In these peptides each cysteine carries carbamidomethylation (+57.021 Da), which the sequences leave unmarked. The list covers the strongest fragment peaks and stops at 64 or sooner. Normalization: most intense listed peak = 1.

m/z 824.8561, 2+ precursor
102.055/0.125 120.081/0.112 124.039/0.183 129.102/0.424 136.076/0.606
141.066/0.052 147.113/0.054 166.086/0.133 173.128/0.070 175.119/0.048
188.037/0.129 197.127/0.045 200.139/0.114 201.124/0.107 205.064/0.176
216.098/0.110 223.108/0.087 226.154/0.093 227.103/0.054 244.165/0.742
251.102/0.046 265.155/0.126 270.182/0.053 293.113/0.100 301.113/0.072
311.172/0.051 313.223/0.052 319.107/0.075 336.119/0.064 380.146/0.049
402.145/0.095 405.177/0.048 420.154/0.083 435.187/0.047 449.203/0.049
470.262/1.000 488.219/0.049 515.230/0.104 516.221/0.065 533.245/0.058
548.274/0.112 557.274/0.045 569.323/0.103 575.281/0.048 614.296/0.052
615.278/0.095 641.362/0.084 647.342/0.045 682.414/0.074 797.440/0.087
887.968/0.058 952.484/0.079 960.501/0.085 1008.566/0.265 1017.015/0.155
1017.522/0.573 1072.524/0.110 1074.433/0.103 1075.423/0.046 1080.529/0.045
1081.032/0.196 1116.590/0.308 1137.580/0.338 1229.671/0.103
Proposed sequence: TVGM(ox)VAGDEESYEVF (confidence 85%)
Bonds covered: 5 of 14
Protein match: Creatine kinase S-type, mitochondrial (Ckmt2, Q6P8J7)
Measured neutral mass: 1647.698 Da
Termini: one end was not made by the enzyme
Order not fixed by the main ion series: T1-V2, G3-M4, V5-A6, G7-E13
Annotated peaks: 166.086 -> y1, 265.155 -> y2, 1074.433 -> y9, 201.124 -> b2, 405.177 -> b4, 575.281 -> b6, 557.274 -> b6-H2O, 614.296 -> b7-H2O, 173.128 -> a2, 102.055 -> immonium E, 120.081 -> immonium F, 136.076 -> immonium Y

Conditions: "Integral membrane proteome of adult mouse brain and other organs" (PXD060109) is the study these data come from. This sample is of Mus musculus origin. Conditions of this sample: genotype: wild type; material: heart; extract: integral membrane fraction (carbonate-extracted); time: adult. Digestion enzyme: trypsin.